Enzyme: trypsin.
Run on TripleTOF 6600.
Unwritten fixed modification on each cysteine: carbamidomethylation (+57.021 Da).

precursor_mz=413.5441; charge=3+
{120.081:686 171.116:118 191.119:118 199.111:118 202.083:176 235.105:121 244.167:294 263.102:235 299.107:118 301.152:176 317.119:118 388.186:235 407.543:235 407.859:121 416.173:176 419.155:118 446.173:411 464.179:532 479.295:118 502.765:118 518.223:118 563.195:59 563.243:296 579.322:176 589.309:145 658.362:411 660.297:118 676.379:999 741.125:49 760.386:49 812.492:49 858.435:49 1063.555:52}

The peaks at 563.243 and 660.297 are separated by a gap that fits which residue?
A difference of 97.054 is observed; it matches proline (P), residue mass 97.053.

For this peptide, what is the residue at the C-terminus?
Lysine [K].

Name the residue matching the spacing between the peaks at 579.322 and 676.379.
Observed 97.057, residue mass 97.053, matched to proline (P).

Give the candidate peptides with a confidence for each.
FDSNVPTPHPK [0.98]

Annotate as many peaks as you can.
120.081 is Imm-F | 191.119 is y3++ | 202.083 is int SN | 235.105 is a2+ | 244.167 is y2+ | 263.102 is b2+ | 301.152 is int SNV | 407.543 is prec-H2O+++ | 446.173 is b4-H2O+ | 464.179 is b4+ | 563.243 is b5+ | 579.322 is y5+ | 658.362 is y6-H2O+ | 660.297 is b6+ | 676.379 is y6+

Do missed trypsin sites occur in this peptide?
Zero.